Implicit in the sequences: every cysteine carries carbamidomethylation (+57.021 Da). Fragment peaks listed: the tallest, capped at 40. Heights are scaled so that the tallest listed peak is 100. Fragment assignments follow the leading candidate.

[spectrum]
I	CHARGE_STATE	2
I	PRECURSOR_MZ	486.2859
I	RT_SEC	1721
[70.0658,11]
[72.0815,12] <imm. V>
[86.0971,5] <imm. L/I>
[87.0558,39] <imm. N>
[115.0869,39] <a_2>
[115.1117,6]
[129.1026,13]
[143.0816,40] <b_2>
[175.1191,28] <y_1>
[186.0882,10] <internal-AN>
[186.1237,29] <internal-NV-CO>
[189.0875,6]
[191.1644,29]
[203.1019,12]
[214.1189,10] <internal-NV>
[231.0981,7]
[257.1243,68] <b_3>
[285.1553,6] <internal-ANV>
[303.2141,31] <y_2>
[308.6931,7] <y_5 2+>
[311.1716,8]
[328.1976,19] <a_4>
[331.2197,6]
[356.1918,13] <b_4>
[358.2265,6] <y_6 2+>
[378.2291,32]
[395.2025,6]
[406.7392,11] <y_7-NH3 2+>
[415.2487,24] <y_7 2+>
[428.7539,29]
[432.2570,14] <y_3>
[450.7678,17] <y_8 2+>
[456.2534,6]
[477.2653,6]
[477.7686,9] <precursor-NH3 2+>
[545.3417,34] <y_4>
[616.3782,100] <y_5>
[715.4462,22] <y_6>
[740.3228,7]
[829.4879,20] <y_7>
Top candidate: AANVALEKR
Assignment confidence: very high
Could also be: none in contention
Elemental formula: C41H74N14O13; Calculated mass: 970.5560 Da; Explained intensity: 77%; Cleavages seen: 8 of 8; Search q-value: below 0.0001; Protein: Acetyl-coenzyme A carboxylase carboxyl transferase subunit beta (accD, Q9HZA7); Protein positions: 149-157; Measured neutral mass: 970.557 Da; Order taken from the database: none

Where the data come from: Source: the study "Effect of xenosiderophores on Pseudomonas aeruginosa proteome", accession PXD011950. In terms of species, the sample is from Pseudomonas aeruginosa PAO1. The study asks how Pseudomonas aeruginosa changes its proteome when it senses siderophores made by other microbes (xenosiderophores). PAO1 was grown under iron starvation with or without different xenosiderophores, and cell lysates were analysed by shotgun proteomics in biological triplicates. Experimental condition: strain: PAO1; material: cell lysate; medium: iron-starvation medium. Enzymatic digestion was performed using trypsin. Acquisition was done on Q Exactive.